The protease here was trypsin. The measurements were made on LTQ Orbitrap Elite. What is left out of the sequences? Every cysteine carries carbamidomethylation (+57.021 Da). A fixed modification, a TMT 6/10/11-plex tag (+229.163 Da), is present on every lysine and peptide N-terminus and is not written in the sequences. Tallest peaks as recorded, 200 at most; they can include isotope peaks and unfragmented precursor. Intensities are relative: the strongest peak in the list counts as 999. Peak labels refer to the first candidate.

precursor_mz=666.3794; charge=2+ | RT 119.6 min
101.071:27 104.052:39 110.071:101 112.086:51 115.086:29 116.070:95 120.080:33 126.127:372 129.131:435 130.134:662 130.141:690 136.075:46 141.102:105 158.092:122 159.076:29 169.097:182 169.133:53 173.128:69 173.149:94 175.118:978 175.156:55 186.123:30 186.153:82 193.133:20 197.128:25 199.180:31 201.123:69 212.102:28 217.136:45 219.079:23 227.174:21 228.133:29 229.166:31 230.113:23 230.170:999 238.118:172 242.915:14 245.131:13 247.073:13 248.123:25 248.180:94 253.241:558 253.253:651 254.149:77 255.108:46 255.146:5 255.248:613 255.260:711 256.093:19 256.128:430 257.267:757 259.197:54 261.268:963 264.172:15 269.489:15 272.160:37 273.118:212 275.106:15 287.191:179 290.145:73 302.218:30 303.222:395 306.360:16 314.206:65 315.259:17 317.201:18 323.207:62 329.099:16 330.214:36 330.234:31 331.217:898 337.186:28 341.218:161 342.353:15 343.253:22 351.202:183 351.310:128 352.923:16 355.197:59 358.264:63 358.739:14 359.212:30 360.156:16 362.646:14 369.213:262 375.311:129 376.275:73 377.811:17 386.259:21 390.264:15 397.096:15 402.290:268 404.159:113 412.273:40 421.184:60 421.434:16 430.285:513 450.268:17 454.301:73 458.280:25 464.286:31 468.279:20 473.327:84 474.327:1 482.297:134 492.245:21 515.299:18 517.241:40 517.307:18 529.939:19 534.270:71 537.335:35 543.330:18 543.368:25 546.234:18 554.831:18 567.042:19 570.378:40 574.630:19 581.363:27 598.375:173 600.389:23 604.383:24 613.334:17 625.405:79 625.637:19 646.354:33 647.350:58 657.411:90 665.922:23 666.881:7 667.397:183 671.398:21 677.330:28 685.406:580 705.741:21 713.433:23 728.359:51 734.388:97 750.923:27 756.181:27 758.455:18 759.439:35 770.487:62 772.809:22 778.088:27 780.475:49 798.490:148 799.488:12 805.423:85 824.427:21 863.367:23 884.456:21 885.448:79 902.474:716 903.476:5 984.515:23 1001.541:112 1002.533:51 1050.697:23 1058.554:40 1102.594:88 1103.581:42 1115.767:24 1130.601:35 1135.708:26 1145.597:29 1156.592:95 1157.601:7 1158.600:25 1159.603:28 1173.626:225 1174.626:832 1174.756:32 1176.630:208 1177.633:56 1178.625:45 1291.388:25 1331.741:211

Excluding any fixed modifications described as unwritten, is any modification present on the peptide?
None.

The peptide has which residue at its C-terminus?
Arginine, i.e. R.

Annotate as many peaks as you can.
175.12 [y1], 290.15 [y2], 421.18 [y3], 534.27 [y4], 647.35 [y5], 734.39 [y6], 805.42 [y7], 902.47 [y8], 1001.54 [y9], 331.22 [b1], 430.29 [b2], 598.38 [b4], 685.41 [b5], 798.49 [b6], 158.09 [y1-NH3], 273.12 [y2-NH3], 404.16 [y3-NH3], 517.24 [y4-NH3], 884.46 [y8-H2O], 885.45 [y8-NH3], 984.52 [y9-NH3], 412.27 [b2-H2O], 780.48 [b6-H2O], 303.22 [a1], 402.29 [a2], 570.38 [a4], 657.41 [a5], 238.12 [internal PAS-H2O], 254.15 [internal ASI-H2O], 256.13 [internal PAS], 272.16 [internal ASI], 314.21 [internal SIL], 355.20 [internal VPAS], 360.16 [internal LMD], 369.21 [internal PASI], 482.30 [internal PASIL], 613.33 [internal PASILM], 104.05 [imm. M], 112.09 [imm. R-NH3], 230.17 [cleaved tag], 126.13 [tag reporter], 129.13 [tag reporter], 130.13 [tag reporter], 130.14 [tag reporter], 799.49 [b6 13C], 903.48 [y8 13C]

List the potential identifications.
TVPASILMDR (0.99)

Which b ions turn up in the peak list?
b1, b2, b4, b5 and b6.

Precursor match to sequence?
The calculated value is m/z 666.3814, and the resulting error is -2.9 ppm.

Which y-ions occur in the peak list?
y1, y2, y3, y4, y5, y6, y7, y8 and y9.